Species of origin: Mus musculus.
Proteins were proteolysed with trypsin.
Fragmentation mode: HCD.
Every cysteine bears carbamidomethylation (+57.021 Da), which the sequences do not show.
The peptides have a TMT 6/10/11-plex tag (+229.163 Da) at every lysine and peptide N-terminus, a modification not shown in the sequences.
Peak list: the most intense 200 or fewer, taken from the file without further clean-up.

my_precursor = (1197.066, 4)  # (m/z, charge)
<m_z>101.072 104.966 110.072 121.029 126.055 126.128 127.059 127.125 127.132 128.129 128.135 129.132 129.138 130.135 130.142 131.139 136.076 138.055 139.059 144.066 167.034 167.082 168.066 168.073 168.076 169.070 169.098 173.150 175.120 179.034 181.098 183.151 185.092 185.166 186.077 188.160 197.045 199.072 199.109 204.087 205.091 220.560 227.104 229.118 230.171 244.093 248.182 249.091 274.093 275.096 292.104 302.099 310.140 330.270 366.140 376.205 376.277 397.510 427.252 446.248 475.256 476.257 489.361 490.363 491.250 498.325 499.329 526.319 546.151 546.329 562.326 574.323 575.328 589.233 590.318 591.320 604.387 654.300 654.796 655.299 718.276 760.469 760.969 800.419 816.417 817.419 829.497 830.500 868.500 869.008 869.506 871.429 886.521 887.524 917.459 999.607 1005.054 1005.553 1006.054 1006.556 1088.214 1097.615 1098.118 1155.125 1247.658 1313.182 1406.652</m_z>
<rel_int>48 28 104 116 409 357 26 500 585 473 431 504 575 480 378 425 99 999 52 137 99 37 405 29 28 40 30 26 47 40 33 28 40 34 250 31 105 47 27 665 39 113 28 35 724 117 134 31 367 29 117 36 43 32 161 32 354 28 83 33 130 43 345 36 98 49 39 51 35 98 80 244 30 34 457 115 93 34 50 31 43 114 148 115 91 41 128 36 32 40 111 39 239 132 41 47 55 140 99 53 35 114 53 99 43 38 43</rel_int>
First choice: M(+15.99)NVPETM(+15.99)NEVLDMS(+79.97)DDEGEDAITGDTDKYLGPQDLK (highly likely)
Elemental formula: C189[13C]12H322N44[15N]3O78PS3; Theoretical neutral mass: 4784.1888 Da; Explained intensity: 55%; Cleavages seen: 15 of 35; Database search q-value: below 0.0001; Observed mass: 4784.235 Da
Ions assigned: 101.07 (immonium Q), 126.13 (reporter), 127.13 (reporter), 127.13 (reporter), 128.13 (reporter), 128.14 (reporter), 129.13 (reporter), 129.14 (reporter), 130.14 (reporter), 130.14 (reporter), 131.14 (reporter), 136.08 (immonium Y), 230.17 (intact tag), 302.10 (int DEG), 376.28 (y1), 427.25 (b2-CH4SO), 489.36 (y2), 490.36 (y2 iso1), 491.25 (b2), 526.32 (b3-CH4SO), 562.33 (a3), 589.23 (int PETM(+15.99)N), 590.32 (b3), 591.32 (b3 iso1), 604.39 (y3), 718.28 (int PETM(+15.99)NE), 760.47 (y9++), 760.97 (y9++ iso1), 816.42 (b5), 817.42 (b5 iso1), 829.50 (y5), 830.50 (y5 iso1), 868.50 (y11++), 869.01 (y11++ iso1), 886.52 (y6), 887.52 (y6 iso1), 917.46 (b6), 999.61 (y7), 1005.05 (y14++), 1247.66 (y19++), 1406.65 (b10)